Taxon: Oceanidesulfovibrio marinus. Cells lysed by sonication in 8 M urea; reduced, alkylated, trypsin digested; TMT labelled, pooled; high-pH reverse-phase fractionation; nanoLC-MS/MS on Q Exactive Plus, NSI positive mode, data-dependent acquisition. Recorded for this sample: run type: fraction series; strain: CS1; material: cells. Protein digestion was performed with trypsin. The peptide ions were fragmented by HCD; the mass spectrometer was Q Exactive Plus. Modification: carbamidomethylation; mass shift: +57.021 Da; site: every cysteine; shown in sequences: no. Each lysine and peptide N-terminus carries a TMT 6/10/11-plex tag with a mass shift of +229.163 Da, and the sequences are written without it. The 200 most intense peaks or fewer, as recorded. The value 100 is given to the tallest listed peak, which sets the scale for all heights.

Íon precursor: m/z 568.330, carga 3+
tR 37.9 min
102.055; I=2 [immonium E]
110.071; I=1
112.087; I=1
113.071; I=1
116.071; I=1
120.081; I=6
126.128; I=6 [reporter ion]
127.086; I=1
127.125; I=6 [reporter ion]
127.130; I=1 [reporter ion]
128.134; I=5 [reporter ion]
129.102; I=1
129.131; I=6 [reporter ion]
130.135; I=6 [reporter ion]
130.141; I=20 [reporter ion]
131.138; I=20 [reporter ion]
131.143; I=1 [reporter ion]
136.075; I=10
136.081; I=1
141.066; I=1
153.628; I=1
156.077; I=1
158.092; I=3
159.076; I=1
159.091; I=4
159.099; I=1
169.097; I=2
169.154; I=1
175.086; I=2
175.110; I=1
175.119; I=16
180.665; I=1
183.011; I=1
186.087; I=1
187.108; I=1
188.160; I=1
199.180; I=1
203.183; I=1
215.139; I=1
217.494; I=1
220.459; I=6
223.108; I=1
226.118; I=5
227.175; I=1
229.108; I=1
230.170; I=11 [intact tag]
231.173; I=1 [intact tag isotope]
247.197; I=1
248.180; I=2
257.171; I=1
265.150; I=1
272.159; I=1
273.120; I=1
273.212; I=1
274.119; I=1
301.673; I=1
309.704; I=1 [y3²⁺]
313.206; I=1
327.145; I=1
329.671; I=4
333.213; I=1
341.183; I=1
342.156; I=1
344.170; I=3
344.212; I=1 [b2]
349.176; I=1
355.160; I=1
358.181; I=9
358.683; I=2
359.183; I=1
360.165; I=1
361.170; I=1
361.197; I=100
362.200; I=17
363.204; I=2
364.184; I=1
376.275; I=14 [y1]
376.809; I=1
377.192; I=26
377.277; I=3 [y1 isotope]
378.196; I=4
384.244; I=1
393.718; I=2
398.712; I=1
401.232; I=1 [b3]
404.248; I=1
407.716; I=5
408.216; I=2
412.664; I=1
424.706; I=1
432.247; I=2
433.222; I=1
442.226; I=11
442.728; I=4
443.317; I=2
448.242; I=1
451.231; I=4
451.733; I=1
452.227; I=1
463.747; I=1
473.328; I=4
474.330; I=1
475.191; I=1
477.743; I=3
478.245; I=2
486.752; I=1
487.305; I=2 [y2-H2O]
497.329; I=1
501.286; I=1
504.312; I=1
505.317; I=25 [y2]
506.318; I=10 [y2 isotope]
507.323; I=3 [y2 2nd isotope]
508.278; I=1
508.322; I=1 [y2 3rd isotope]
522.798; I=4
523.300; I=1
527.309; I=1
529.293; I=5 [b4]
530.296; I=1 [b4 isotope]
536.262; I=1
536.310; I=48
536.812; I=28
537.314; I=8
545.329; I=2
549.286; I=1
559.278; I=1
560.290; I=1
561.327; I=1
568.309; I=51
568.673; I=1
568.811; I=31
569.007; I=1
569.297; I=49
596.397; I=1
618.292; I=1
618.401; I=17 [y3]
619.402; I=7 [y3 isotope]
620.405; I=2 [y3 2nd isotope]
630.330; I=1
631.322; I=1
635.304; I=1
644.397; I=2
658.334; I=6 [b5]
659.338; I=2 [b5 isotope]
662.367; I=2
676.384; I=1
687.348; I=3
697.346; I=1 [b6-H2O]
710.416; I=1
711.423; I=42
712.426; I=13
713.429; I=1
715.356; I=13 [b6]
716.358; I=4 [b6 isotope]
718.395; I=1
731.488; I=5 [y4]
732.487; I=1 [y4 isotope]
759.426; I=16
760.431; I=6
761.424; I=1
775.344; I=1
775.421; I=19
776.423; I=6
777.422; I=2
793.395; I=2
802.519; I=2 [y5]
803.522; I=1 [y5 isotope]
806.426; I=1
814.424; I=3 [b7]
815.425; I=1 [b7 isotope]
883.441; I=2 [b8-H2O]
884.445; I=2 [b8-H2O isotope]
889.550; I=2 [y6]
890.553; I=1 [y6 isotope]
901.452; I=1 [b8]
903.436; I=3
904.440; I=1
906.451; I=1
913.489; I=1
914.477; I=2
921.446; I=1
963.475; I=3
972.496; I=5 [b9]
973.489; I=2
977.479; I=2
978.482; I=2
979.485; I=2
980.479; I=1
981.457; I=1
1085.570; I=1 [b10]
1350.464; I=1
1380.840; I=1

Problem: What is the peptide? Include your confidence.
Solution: GGGQEGVSALLEK [99%]

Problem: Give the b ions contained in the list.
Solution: b2, b3, b4, b5, b6, b7, b8, b9 and b10.

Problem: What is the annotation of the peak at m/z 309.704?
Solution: It is y3²⁺ at m/z 309.704: the last 3 residues (LEK), charge 2+.

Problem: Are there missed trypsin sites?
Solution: Count: 0.

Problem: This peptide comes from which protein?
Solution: Alpha-hydroxy-acid oxidizing protein (DQK91_10470, A0A6P1ZJ81), residues 299 to 311 (shared; other genes: 1).